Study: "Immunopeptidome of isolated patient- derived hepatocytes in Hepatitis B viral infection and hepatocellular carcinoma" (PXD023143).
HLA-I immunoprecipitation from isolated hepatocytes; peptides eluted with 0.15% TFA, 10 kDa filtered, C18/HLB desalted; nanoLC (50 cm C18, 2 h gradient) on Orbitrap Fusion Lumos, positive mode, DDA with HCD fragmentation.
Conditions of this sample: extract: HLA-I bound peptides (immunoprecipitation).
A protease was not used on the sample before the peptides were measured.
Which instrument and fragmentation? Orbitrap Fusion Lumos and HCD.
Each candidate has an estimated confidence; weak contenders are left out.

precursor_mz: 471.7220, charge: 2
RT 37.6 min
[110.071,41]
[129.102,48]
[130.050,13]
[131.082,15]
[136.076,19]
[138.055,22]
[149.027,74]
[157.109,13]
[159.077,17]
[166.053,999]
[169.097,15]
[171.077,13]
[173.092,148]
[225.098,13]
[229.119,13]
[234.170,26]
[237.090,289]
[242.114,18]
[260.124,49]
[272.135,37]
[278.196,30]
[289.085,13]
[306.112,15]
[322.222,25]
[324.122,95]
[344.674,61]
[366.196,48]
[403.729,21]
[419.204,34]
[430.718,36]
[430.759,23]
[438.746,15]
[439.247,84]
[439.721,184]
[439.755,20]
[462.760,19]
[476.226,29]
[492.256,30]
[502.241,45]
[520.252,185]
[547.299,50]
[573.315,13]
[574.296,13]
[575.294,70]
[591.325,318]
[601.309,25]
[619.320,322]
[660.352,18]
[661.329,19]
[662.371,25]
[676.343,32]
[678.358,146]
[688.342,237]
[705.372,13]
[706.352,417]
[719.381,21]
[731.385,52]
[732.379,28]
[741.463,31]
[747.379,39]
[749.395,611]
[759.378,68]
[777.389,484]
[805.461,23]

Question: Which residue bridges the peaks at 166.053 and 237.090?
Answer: The gap equals 71.037 and corresponds to alanine (A), which has a residue mass of 71.037.

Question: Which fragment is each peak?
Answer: 131.082 = int SA-CO | 159.077 = int SA | 166.053 = y1 | 173.092 = y2-CH4SO | 237.090 = y2 | 260.124 = y3-CH4SO | 272.135 = b2 | 306.112 = y3-H2O | 324.122 = y3 | 344.674 = b6-H2O^2 | 419.204 = b3 | 439.721 = precursor-CH4SO^2 | 492.256 = a4 | 502.241 = b4-H2O | 520.252 = b4 | 591.325 = a5 | 601.309 = b5-H2O | 619.320 = b5 | 678.358 = a6 | 688.342 = b6-H2O | 706.352 = b6 | 749.395 = a7 | 759.378 = b7-H2O | 777.389 = b7

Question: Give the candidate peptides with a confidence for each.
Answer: RDFTVSAM[+15.9949]
Chance of being right: 99%

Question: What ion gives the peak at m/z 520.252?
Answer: Peak m/z 520.252 -> b4: the first 4 residues (RDFT), charge 1+.

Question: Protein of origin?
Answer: Eukaryotic initiation factor 4A-I (EIF4A1, P60842), residues 295 to 302.